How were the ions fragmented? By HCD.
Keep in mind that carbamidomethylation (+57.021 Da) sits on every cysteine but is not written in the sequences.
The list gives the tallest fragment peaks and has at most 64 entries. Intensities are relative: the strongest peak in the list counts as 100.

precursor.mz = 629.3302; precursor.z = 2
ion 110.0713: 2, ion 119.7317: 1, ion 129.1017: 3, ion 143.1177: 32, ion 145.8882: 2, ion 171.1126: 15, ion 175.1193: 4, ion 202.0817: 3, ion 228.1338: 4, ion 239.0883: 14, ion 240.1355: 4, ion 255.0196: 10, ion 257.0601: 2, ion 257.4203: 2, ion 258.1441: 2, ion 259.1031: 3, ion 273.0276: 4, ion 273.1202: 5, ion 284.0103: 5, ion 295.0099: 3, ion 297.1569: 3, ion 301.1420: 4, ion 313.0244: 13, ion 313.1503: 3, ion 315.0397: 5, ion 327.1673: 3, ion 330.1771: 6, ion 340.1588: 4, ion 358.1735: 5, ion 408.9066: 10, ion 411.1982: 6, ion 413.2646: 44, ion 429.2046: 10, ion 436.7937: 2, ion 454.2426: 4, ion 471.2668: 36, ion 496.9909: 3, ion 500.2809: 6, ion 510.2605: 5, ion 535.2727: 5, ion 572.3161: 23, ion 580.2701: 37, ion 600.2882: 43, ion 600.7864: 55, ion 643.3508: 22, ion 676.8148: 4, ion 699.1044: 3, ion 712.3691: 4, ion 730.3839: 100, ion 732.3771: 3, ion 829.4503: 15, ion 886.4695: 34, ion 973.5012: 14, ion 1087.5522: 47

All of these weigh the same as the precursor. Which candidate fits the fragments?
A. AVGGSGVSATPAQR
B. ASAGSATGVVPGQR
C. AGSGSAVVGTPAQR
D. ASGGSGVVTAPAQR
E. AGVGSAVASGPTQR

Chosen: A (AVGGSGVSATPAQR).

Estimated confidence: 99%
Fragment annotation: a2+ = 143.1177, b2+ = 171.1126, y1+ = 175.1193, int. GGS = 202.0817, b3+ = 228.1338, int. VSA-H2O = 240.1355, int. VSA = 258.1441, int. GGSG = 259.1031, int. PAQ = 297.1569, b6-H2O+ = 411.1982, b6+ = 429.2046, y4-NH3+ = 454.2426, y4+ = 471.2668, b7-H2O+ = 510.2605, y12-H2O++ = 535.2727, y5+ = 572.3161, y6+ = 643.3508, y7-H2O+ = 712.3691, y7+ = 730.3839, y8+ = 829.4503, y9+ = 886.4695, y10+ = 973.5012, y12+ = 1087.5522